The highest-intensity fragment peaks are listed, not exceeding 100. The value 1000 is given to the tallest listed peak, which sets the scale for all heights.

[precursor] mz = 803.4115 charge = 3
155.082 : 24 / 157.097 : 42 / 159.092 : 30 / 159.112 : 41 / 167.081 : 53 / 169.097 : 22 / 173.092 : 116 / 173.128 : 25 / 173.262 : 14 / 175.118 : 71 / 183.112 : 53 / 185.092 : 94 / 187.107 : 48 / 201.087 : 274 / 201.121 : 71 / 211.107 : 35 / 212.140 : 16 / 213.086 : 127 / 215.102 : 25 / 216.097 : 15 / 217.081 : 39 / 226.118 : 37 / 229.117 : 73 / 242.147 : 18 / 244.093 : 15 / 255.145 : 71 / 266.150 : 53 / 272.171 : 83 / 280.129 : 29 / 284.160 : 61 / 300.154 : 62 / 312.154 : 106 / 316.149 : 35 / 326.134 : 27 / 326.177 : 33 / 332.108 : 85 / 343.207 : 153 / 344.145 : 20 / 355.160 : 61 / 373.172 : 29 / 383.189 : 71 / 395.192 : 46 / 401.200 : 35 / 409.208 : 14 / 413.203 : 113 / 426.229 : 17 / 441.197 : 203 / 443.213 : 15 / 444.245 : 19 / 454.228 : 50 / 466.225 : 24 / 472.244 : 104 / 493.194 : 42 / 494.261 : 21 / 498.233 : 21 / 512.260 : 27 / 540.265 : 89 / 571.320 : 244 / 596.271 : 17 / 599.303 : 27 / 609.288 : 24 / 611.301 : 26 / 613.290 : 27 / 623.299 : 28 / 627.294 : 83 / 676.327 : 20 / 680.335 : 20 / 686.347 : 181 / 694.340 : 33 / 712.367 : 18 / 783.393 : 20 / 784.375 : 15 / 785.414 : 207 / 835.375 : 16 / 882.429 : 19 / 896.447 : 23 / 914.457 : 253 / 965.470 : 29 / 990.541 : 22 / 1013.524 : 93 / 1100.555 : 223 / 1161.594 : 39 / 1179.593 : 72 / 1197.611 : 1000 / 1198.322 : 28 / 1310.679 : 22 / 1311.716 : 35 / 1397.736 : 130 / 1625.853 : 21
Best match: AEVTAPDVEVSLPSVEVDVEAPR, 99%
Mods: none
Calculated mass: 2407.2118 Da
Error: +0.3 ppm
Explained intensity: 83%
Backbone bonds with an ion: 17 of 22
Taxon: Homo sapiens
Neutral mass: 2407.213 Da
Order not shown by the fragments: A1-E2, P6-V8, E9-V10, V19-E20
Identified fragments:
157.10: PS-CO internal
159.11: VS-CO internal
167.08: PS-H2O internal
169.10: AP internal
173.09: a2
173.13: VT-CO internal
175.12: y1
183.11: VT-H2O internal
185.09: PS internal
187.11: VS internal
201.09: b2
201.12: VT internal
211.11: EV-H2O internal
213.09: PD internal
215.10: DV internal
229.12: EV internal
255.15: y2-NH3
266.15: PSV-H2O internal
272.17: y2
284.16: PSV internal
300.15: b3
312.15: PDV internal
316.15: EVS internal
326.13: DVE-H2O internal
326.18: y3-NH3
343.21: y3
344.15: DVE internal
383.19: b4-H2O
401.20: b4
413.20: PSVE internal
441.20: PDVE internal
443.21: DVEV internal
444.25: a5
454.23: b5-H2O
472.24: b5
540.27: PDVEV internal
571.32: y5
599.30: y11++
627.29: PDVEVS internal
686.35: y6
783.39: b8
785.41: y7
896.45: y8-H2O
914.46: y8
1013.52: y9
1100.56: y10
1179.59: y11-H2O
1197.61: y11
1310.68: y12
1397.74: y13
1625.85: y15

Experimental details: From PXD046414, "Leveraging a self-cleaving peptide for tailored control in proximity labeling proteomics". Species: Homo sapiens. Conditions of this sample: material: cells; extract: streptavidin pull-down of biotinylated proteins. The protein sample was treated with trypsin for digestion. Spectra were acquired on Q Exactive HF. Note that fragments of known charge are reported as if singly charged.